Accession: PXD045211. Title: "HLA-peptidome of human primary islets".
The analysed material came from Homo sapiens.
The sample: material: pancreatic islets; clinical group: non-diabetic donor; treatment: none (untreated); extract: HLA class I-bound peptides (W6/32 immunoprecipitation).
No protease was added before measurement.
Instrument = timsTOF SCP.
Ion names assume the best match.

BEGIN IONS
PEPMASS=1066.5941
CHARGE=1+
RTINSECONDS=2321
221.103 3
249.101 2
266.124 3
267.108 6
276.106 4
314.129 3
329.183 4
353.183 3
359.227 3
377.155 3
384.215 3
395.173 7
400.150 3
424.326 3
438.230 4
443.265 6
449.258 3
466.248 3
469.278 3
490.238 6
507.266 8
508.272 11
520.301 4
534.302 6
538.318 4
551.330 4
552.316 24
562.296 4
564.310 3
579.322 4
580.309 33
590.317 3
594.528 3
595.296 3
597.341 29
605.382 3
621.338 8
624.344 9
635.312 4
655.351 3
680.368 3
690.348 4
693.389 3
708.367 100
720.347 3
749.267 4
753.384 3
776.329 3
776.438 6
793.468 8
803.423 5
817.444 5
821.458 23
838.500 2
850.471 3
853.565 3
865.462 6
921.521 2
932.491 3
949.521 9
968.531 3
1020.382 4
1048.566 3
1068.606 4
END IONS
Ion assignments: 359.227: y3 +IQV, 624.344: y5 +HQ, 753.384: y6 +E, 443.265: b4, 580.309: b5 +H, 708.367: b6 +Q, 821.458: b7 +I, 949.521: b8 +Q, 469.278: y4-H2O, 562.296: b5-H2O, 690.348: b6-H2O, 803.423: b7-H2O, 932.491: b8-NH3, 552.316: a5, 680.368: a6, 921.521: a8, 1048.566: prec-H2O, 249.101: internal EH-H2O, 266.124: internal HQ, 267.108: internal EH, 377.155: internal EHQ-H2O, 395.173: internal EHQ, 507.266: internal HQIQ
Best match: SILEHQIQV
P(correct): 0.99
Lower-ranked matches: none
Modified residues: none | Precursor mass error: +4.7 ppm | Explained intensity: 58% | Bond coverage: 6 of 8 | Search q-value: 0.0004 | Protein's organism: Homo sapiens | Precursor neutral mass: 1065.587 Da | Order taken from the database: S1-L3